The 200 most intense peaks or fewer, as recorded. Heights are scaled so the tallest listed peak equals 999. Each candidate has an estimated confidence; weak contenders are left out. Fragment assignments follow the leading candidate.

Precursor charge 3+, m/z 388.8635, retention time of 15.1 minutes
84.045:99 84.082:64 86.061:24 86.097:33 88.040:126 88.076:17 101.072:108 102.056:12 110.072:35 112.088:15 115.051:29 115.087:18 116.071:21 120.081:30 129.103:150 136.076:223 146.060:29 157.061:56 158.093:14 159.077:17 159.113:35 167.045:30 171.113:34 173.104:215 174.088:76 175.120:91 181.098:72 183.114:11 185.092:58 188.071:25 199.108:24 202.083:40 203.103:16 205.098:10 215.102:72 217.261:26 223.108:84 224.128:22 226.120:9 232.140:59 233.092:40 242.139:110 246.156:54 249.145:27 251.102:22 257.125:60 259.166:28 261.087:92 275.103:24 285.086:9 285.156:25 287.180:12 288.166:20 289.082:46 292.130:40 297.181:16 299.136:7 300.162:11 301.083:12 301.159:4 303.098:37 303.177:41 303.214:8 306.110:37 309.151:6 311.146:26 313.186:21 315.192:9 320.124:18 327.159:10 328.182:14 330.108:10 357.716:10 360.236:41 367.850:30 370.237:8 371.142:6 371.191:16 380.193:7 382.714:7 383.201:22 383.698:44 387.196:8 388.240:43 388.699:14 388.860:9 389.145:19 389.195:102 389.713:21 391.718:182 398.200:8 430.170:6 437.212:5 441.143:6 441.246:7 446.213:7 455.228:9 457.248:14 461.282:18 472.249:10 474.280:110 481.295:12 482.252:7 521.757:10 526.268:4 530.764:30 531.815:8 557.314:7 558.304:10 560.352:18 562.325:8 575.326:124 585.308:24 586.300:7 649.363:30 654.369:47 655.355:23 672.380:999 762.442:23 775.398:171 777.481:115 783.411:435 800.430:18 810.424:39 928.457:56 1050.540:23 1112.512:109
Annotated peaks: 175.120 -> y1; 232.140 -> y2; 360.236 -> y3; 474.280 -> y4; 575.326 -> y5; 288.166 -> y5 2+; 672.380 -> y6; 800.430 -> y7; 482.252 -> y8 2+; 1050.540 -> y9; 202.083 -> b2; 158.093 -> y1-NH3; 457.248 -> y4-NH3; 557.314 -> y5-H2O; 558.304 -> y5-NH3; 654.369 -> y6-H2O; 655.355 -> y6-NH3; 328.182 -> y6-NH3 2+; 783.411 -> y7-NH3; 391.718 -> y7-H2O 2+; 174.088 -> a2; 171.113 -> internal-PT-CO; 181.098 -> internal-PT-H2O; 199.108 -> internal-PT; 223.108 -> internal-SY-CO; 226.120 -> internal-QP; 233.092 -> internal-SY-H2O; 251.102 -> internal-SY; 292.130 -> internal-YQ; 441.246 -> internal-PTNK; 84.045 -> imm Q-NH3; 84.082 -> imm K-NH3; 101.072 -> imm Q; 112.088 -> imm R-NH3; 136.076 -> imm Y
Suggested sequence: NSYQPTNKGR, probability 99%
Elemental formula: C48H77N17O17
Share of listed intensity explained: 52%
Taxon: Homo sapiens
Observed mass: 1163.569 Da
Order taken from the database: none

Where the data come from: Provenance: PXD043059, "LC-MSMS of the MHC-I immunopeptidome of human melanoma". The biological material was derived from Homo sapiens. Recorded for this sample: extract: MHC class I immunoprecipitated peptides. Protease treatment was omitted before the peptides were measured. The mass spectrometer used for acquisition was orbitrap.